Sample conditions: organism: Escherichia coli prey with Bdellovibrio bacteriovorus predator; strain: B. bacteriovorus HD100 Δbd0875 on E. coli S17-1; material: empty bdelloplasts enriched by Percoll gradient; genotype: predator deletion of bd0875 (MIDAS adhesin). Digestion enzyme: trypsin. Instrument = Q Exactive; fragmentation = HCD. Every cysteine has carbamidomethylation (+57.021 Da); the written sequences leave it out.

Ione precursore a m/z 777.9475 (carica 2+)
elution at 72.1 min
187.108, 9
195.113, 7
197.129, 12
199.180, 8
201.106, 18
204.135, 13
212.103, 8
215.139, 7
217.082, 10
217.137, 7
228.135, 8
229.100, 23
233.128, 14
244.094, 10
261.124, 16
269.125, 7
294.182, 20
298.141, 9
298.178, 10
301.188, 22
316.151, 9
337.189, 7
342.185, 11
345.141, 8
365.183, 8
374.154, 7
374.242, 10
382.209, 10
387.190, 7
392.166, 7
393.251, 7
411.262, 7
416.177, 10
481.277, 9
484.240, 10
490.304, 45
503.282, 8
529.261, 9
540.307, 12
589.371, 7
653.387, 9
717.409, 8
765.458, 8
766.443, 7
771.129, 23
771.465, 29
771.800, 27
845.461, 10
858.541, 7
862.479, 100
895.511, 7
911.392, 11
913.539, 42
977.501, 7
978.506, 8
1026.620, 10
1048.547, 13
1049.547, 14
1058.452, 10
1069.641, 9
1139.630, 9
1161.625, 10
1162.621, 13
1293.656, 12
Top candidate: VAVDTPNGLVVPVFK
Confidence in the match: 85%
Monoisotopic mass: 1553.8817 Da; Precursor mass error: -0.8 ppm; Bond coverage: 6 of 14; Measured neutral mass: 1553.880 Da; Termini: one end was not made by the enzyme
Peak identities:
y2	294.182
y3	393.251
y4	490.304
y5	589.371
y8	858.541
y10	1069.641